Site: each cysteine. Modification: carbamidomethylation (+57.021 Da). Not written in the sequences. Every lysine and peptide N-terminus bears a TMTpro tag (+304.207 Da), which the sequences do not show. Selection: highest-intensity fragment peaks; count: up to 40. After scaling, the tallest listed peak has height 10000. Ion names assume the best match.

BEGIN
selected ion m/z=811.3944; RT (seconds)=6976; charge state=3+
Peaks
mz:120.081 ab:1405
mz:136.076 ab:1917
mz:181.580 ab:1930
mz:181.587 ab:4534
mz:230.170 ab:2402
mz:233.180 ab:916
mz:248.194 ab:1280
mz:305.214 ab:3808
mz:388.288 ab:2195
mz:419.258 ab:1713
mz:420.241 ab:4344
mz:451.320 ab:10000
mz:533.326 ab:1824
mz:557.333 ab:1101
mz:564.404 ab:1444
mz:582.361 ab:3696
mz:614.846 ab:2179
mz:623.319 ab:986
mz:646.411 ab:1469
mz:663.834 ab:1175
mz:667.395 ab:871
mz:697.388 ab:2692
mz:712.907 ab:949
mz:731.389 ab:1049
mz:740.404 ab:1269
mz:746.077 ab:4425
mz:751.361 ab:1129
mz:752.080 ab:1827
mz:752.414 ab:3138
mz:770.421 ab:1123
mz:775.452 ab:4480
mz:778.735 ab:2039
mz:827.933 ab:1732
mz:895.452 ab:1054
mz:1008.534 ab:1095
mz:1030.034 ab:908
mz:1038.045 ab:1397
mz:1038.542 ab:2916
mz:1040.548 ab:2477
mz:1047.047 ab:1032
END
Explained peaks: 451.32 y(1) +K, 582.36 y(2) +M, 697.39 y(3) +D, 420.24 b(1) +D, 533.33 b(2) +I, 646.41 b(3) +I, 775.45 b(4) +E, 663.83 b(8)^2, 895.45 y(5)-H3PO4, 1008.53 y(6)-H3PO4, 557.33 b(7)-H3PO4^2, 614.85 b(8)-H3PO4^2, 778.74 precursor-H3PO4^3, 305.21 intact tag
Assignment: DIIEIRS[Phospho]DLT[Phospho]DDMK
Reliability: 0.99
Modified residues: phosphorylation on S7 and phosphorylation on T10 | Molecular formula: C85[13C]14H170N20[15N]4O39P2S | Calculated monoisotopic mass: 2431.1604 Da | Mass error: +0.4 ppm | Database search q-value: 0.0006 | From protein: SNF2 helicase, putative (PF3D7_0624600, C6KT82) | Taxon: Plasmodium falciparum | Measured neutral mass: 2431.161 Da | Order not fixed by the main ion series: I5-D8, L9-D11

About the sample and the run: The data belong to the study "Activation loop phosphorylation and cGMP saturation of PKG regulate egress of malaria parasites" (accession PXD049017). Species: Plasmodium falciparum 3D7. The study examines how stimulation loop phosphorylation (T695) and cGMP binding regulate the Plasmodium falciparum cGMP-dependent protein kinase PKG during egress. Schizonts from a PKG-GFP control line and rapamycin-treated T695A and T695E mutant lines were synchronised with compound 2, released for 15 minutes, and profiled by TMTpro 18-plex phosphoproteomics. All conditions are mixed in each run. Digestion enzyme: trypsin. Acquisition details: instrument Orbitrap Eclipse, fragmentation HCD.